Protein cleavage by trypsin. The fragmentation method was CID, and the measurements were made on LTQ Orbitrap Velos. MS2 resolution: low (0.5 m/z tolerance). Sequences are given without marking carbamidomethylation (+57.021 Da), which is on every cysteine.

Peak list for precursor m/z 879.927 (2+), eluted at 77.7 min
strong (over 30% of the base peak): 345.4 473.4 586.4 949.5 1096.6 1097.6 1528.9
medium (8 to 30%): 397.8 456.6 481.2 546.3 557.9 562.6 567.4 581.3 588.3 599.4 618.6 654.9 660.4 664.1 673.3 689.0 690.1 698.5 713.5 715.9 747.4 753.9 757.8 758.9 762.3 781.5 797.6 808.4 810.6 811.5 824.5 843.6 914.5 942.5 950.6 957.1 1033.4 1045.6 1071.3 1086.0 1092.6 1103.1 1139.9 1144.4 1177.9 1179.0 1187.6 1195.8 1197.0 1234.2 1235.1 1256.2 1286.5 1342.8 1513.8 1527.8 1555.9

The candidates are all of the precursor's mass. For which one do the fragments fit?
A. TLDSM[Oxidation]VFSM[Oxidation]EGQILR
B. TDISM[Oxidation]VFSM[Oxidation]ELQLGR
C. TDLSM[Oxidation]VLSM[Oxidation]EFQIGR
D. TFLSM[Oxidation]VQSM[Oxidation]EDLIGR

B

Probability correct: 0.99
Assignments: y9 at 1096.6; y8 at 949.5; y9 iso1 at 1097.6; y4 at 473.4; y3 at 345.4; y5 at 586.4; y10 at 1195.8; b13 at 1527.8; b11 at 1286.5; b5-H2O at 546.3; y11 at 1342.8; y6-NH3 at 698.5; y8 iso1 at 950.6; b7 at 810.6